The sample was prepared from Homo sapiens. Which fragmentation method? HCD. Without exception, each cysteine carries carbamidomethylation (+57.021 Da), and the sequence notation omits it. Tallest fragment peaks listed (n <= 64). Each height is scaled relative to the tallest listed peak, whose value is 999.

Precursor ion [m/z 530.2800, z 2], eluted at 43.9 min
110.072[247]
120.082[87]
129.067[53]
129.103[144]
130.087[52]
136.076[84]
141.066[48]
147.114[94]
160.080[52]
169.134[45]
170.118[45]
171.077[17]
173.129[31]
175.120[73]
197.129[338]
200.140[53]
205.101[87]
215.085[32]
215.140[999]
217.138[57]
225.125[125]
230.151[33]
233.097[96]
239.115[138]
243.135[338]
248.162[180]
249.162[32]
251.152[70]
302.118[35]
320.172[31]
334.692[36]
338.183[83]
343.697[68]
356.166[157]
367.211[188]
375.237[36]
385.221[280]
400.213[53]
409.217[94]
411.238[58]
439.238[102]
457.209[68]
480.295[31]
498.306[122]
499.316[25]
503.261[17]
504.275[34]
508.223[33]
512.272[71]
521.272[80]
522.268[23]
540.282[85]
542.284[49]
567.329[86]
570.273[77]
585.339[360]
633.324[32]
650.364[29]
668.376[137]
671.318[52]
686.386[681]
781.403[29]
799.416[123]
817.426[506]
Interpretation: ELMTSLHTK (0.90)
Cleavages seen: 7 of 8
From protein: Proteasome activator complex subunit 1 (PSME1, Q06323)
Residues: 158-166
Neutral mass: 1058.545 Da
Order not fixed by the main ion series: E1-L2
Annotated peaks: 147.114 y1 +K, 248.162 y2 +T, 385.221 y3 +H, 498.306 y4 +L, 585.339 y5 +S, 686.386 y6 +T, 343.697 y6++, 817.426 y7 +M, 409.217 y7++, 243.135 b2 +EL, 129.103 y1-H2O, 130.087 y1-NH3, 230.151 y2-H2O, 367.211 y3-H2O, 480.295 y4-H2O, 567.329 y5-H2O, 668.376 y6-H2O, 334.692 y6-H2O++, 799.416 y7-H2O, 400.213 y7-H2O++, 225.125 b2-H2O, 356.166 b3-H2O, 457.209 b4-H2O, 215.140 a2, 521.272 precursor-H2O++, 205.101 int. MT-CO, 215.085 int. MT-H2O, 233.097 int. MT, 239.115 int. HT, 251.152 int. LH, 320.172 int. SLH-H2O, 338.183 int. SLH, 110.072 immonium H